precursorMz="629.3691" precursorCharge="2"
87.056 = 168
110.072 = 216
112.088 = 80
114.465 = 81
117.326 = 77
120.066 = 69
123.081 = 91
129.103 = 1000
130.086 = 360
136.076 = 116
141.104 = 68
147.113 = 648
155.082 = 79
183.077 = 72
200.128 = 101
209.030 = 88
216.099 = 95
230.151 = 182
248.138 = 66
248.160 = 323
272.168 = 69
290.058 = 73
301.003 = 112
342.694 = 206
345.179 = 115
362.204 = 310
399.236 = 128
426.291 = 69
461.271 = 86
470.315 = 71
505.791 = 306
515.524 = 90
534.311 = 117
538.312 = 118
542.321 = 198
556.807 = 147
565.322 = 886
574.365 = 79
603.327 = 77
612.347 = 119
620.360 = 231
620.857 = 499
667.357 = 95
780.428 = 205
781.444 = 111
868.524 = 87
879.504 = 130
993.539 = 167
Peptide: RRLEELVNTK
ID confidence: secure
Molecular formula: C53H96N18O17; Monoisotopic mass: 1256.7201 Da; Bonds covered: 6 of 9; Organism: Nitrospira moscoviensis; Measured neutral mass: 1256.724 Da; Order not shown by the fragments: R1-L3
Assigned peaks: 147.11 (y1), 248.16 (y2), 362.20 (y3), 461.27 (y4), 426.29 (b3), 342.69 (b5 2+), 399.24 (b6 2+), 505.79 (b8 2+), 129.10 (y1-H2O), 130.09 (y1-NH3), 230.15 (y2-H2O), 345.18 (y3-NH3), 538.31 (b4-NH3), 667.36 (b5-NH3), 879.50 (b7-NH3), 993.54 (b8-NH3), 620.36 (p-H2O 2+), 620.86 (p-NH3 2+), 216.10 (int(NT)), 87.06 (imm. N), 112.09 (imm. R-NH3)

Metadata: The origin of the sample is Nitrospira moscoviensis. Sample details: strain: M-1; genome: NZ_CP011801.1; material: cells; medium: NOB mineral salts medium with nitrite; setting: membrane bioreactor, steady state; extract: membrane protein fraction (DDM solubilised). Enzymatic digestion was performed using trypsin. The data come from Q Exactive.